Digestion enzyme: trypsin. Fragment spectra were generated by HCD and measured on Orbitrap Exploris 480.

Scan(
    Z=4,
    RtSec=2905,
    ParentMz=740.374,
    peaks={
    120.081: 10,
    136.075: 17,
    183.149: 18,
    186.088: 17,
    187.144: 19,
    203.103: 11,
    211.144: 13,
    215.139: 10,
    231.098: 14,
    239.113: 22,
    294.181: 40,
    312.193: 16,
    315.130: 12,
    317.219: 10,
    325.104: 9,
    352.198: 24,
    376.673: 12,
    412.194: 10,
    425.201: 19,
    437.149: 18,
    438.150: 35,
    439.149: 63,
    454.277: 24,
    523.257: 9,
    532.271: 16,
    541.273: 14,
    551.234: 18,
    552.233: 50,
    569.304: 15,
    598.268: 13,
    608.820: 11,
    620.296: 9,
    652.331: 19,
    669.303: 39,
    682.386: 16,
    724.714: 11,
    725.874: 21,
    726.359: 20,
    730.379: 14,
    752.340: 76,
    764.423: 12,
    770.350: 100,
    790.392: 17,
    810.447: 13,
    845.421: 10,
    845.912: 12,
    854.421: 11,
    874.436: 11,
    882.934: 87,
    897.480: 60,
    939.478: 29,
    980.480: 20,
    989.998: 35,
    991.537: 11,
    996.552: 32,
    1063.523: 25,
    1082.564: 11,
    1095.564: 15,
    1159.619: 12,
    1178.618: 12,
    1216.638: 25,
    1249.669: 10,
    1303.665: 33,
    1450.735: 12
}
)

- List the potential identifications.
  THLMDATPLTLGQEFSGYVSQLDHGLK [0.99]

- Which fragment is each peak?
  120.081: Imm-F | 136.075: Imm-Y | 183.149: int. PL-CO | 186.088: int. GQ | 187.144: int. LT-CO | 211.144: int. PL | 215.139: int. LT | 239.113: b2 | 294.181: int. TPL-H2O | 312.193: int. TPL | 315.130: int. GQE | 317.219: y3 | 352.198: b3 | 376.673: b7-H2O^2 | 425.201: b8-H2O^2 | 454.277: y4 | 532.271: b10-H2O^2 | 541.273: b10^2 | 569.304: y5 | 598.268: b5 | 608.820: y11^2 | 652.331: y12^2 | 669.303: b6 | 682.386: y6 | 725.874: y13^2 | 730.379: y20^3 | 752.340: b7-H2O | 770.350: b7 | 790.392: y14^2 | 810.447: y7 | 845.421: y15-H2O^2 | 845.912: y15-NH3^2 | 854.421: y15^2 | 882.934: y16^2 | 897.480: y8 | 939.478: y17^2 | 980.480: b9 | 989.998: y18^2 | 996.552: y9 | 1063.523: b10-H2O | 1159.619: y10 | 1216.638: y11 | 1303.665: y12 | 1450.735: y13